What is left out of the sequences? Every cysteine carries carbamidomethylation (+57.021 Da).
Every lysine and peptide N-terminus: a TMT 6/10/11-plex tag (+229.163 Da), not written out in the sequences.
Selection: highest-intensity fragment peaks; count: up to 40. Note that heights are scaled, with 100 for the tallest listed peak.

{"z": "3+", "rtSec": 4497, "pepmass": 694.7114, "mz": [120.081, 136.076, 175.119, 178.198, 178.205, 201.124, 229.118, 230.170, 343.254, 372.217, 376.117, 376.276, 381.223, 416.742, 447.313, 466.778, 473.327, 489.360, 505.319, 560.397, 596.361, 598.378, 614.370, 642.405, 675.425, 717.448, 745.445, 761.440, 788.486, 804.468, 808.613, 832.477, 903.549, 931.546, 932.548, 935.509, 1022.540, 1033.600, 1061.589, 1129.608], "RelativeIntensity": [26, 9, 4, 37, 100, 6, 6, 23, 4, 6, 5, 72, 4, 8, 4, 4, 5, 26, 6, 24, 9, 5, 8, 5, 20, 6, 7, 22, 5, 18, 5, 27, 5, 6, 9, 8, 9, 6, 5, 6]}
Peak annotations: [(376.28, "y1"), (832.48, "b6"), (120.08, "imm F"), (489.36, "y2"), (560.40, "y3"), (230.17, "intact tag"), (761.44, "b5"), (675.43, "y4"), (804.47, "y5"), (1022.54, "y7"), (596.36, "b4-H2O"), (935.51, "y6"), (614.37, "b4"), (229.12, "internal VE"), (931.55, "b7"), (1129.61, "b9-H2O"), (201.12, "internal VE-CO"), (903.55, "a7"), (376.12, "internal MED"), (343.25, "b1")]
Proposed sequence: IAP[Oxidation]SFAVESMEDALK [more likely than not]
Precursor neutral mass: 2081.112 Da

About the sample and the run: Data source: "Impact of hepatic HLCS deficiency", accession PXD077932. Taxonomy: Mus musculus. Sample details: run type: fraction series; material: liver; genotype: Hlcs floxed; time: 24 h fasted; tmt mix: eGFP-injected control and iCre-injected Hlcs liver knockout; fraction: 16. Proteolytic enzyme: trypsin. The instrument was Orbitrap Fusion Lumos, and the fragmentation method was HCD.